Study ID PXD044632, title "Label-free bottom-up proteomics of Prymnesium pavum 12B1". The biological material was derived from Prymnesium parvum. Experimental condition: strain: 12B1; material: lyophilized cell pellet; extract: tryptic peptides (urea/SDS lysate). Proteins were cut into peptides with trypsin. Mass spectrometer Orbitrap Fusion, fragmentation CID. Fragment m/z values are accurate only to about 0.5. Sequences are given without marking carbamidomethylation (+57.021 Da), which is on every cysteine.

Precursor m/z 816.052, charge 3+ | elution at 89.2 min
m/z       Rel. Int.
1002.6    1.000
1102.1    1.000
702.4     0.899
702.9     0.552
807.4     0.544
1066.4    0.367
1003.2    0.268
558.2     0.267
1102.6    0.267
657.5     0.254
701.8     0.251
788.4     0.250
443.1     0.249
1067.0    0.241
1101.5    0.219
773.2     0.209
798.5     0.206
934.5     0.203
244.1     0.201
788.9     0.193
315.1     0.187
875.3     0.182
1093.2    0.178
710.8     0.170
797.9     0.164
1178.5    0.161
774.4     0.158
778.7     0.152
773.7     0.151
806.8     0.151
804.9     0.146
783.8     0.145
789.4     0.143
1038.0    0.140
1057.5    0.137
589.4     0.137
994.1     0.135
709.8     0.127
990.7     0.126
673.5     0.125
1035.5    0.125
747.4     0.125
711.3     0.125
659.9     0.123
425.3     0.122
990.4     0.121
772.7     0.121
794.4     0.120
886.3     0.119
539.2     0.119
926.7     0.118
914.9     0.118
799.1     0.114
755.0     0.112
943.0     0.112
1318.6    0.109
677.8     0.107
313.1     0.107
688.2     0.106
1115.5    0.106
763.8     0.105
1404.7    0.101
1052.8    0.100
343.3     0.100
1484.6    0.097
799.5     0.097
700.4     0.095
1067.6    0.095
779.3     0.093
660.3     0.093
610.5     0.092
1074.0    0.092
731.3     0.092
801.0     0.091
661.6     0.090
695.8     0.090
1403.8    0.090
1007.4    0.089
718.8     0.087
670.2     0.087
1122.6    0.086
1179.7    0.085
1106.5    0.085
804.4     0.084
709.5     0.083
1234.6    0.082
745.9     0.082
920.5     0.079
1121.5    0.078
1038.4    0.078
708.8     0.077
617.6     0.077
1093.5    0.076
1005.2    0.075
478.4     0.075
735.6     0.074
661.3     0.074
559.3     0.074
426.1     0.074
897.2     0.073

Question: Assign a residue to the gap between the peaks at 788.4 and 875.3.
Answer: Spacing 86.9 -> serine (S), residue mass 87.0.

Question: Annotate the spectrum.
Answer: 343.3 (y3), 558.2 (y5), 657.5 (y6), 788.4 (y7), 875.3 (y8), 990.4 (y9), 897.2 (y17^2), 1002.6 (y19^2), 1038.0 (y20^2), 1066.4 (y21^2), 315.1 (b3), 443.1 (b5), 1052.8 (b21^2), 779.3 (b9-H2O), 244.1 (y2 or b2), 1093.2 (b22-H2O^2 or y22-H2O^2), 1102.1 (y22^2 or b22^2), 559.3 (y5 iso1)

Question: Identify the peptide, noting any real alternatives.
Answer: DQAGAPISGVDKDAMDSMVSQVPK
Posterior probability: 99%

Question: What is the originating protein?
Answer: G-protein coupled receptors family 3 profile domain-containing protein (AB1Y20_019738, A0AB34JVB2), residues 912 to 935.

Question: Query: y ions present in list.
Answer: y3, y5, y6, y7, y8, y9, y17, y19, y20 and y21.